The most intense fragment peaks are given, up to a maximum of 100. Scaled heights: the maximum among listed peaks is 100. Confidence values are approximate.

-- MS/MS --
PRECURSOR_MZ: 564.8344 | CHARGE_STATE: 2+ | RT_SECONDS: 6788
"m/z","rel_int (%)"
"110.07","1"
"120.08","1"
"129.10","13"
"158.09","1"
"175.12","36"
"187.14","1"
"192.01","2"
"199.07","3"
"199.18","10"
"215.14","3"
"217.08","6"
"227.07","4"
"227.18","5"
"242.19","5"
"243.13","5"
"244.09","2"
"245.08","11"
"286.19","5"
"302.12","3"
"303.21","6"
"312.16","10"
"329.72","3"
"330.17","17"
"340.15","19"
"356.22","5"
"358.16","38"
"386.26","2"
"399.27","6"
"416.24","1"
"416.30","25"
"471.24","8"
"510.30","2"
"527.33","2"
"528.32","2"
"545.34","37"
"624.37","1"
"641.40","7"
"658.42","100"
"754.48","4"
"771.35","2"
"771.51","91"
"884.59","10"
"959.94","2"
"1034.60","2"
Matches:
1. (fo)-DTLLLELKR, probability 80%
2. DT(fo)LLLELKR, probability 5%
The doubt is over which residue is modified.
Measured neutral mass: 1127.654 Da
Assigned peaks for the first candidate: y1-NH3 = 158.09 | y1 = 175.12 | internal TL-CO = 187.14 | internal LL-CO = 199.18 | internal TL = 215.14 | a2 = 217.08 | b2-H2O = 227.07 | internal LL = 227.18 | internal LK = 242.19 | internal LE = 243.13 | b2 = 245.08 | y2-NH3 = 286.19 | y2 = 303.21 | y5^2 = 329.72 | a3 = 330.17 | b3-H2O = 340.15 | internal LLE = 356.22 | b3 = 358.16 | y6^2 = 386.26 | y3-NH3 = 399.27 | y3 = 416.30 | b4 = 471.24 | y4-H2O = 527.33 | y4 = 545.34 | y5-NH3 = 641.40 | y5 = 658.42 | y6-NH3 = 754.48 | y6 = 771.51 | y7 = 884.59

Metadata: The protease here was trypsin. Instrument | Q Exactive HF.